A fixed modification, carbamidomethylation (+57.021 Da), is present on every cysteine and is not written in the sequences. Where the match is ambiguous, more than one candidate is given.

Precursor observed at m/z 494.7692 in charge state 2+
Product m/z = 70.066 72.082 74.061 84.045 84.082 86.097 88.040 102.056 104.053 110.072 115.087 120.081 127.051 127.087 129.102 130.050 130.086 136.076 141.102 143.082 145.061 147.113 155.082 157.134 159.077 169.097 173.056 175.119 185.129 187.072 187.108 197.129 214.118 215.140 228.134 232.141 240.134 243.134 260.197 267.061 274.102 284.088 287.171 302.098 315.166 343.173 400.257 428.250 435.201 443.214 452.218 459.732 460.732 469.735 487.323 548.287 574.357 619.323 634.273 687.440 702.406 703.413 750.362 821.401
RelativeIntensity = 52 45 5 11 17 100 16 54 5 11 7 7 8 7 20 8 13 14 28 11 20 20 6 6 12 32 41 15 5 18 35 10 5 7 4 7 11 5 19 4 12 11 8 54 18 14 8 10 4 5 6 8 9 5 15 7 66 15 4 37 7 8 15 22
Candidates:
- DGEISGGLLK: 0.50
- DGELSGGLLK: 0.50
Observed mass: 987.524 Da
Interpreted peaks, assuming the first:
86.097: immonium L/I
574.357: y6
302.098: b3
102.056: immonium E
173.056: b2
687.440: y7
147.113: y1
145.061: a2
129.102: y1-H2O
260.197: y2
315.166: int(ISGG)
84.082: immonium K-NH3
88.040: a1
487.323: y5
130.086: y1-NH3
274.102: a3
84.045: immonium E-H2O
284.088: b3-H2O
428.250: y9-H2O²⁺
228.134: int(GGL)
Likely also present: APAMALMER [z=2] - b2 169.097, y1 175.119, b3 240.134, y3 435.201, y4 548.287, y5 619.323, y6 750.362, y7 821.401

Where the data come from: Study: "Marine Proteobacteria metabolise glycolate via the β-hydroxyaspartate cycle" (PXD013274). The sample originates from Paracoccus denitrificans PD1222. Sample conditions: strain: PD1222; material: cells; time: mid-exponential phase; extract: SDS lysate, tryptic peptides (SP3). Proteins were subjected to digestion with trypsin. Measured on Q Exactive.